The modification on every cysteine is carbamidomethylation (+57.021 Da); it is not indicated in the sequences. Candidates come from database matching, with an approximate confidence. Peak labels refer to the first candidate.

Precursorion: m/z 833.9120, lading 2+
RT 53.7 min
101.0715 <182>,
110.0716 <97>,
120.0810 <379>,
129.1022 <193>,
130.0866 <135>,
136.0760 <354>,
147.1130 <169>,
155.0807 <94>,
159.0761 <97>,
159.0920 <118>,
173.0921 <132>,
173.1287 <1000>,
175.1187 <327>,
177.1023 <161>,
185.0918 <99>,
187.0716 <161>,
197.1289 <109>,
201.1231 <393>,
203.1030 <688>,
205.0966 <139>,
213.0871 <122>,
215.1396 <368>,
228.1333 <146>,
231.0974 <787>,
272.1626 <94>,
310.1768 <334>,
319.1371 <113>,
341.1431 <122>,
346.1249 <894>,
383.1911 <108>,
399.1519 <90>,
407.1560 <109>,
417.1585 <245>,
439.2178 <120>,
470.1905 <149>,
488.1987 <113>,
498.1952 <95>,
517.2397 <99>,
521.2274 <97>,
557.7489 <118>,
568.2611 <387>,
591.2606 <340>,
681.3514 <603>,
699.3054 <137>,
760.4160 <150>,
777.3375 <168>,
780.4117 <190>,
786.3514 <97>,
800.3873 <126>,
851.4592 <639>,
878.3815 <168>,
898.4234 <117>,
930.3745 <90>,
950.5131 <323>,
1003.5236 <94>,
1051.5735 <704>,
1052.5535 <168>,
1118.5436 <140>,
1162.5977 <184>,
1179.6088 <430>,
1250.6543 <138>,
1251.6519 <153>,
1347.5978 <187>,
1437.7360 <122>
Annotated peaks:
147.1130	y1+
310.1768	y2+
439.2178	y3+
568.2611	y4+
681.3514	y5+
780.4117	y6+
851.4592	y7+
950.5131	y8+
1051.5735	y9+
1179.6088	y10+
1250.6543	y11+
231.0974	b2+
346.1249	b3+
417.1585	b4+
488.1987	b5+
129.1022	y1-H2O+
130.0866	y1-NH3+
1162.5977	y10-NH3+
213.0871	b2-H2O+
399.1519	b4-H2O+
470.1905	b5-H2O+
699.3054	b7-H2O+
203.1030	a2+
159.0761	internal-DA-CO
173.1287	internal-TV-CO
187.0716	internal-DA
201.1231	internal-TV
272.1626	internal-TVA
101.0715	Imm-Q
136.0760	Imm-Y
1251.6519	y11+ M+1
Candidate: TEDAAQTVAVLEEYK (0.99)
Mods: none
Elemental formula: C72H115N17O28
Calculated monoisotopic mass: 1665.8097 Da
Error: -0.2 ppm
Backbone bonds with an ion: 13 of 14
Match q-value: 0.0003
Source protein: Aspartokinase (BKP66_11550, A0AAP7N7J5)
Residues: 311-325
Taxon: Bacillus amyloliquefaciens
Measured neutral mass: 1665.809 Da
Order not fixed by the main ion series: T1-E2

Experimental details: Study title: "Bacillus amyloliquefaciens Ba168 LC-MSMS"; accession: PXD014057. Taxon: Bacillus amyloliquefaciens. Experimental condition: strain: Ba168 (CGMCC 6462); material: culture supernatant proteins; medium: inorganic nitrogen medium (glucose, ammonium sulfate); time: 72 h; extract: ammonium sulfate precipitate, tryptic digest. Digested with trypsin. Spectra were acquired on Q Exactive.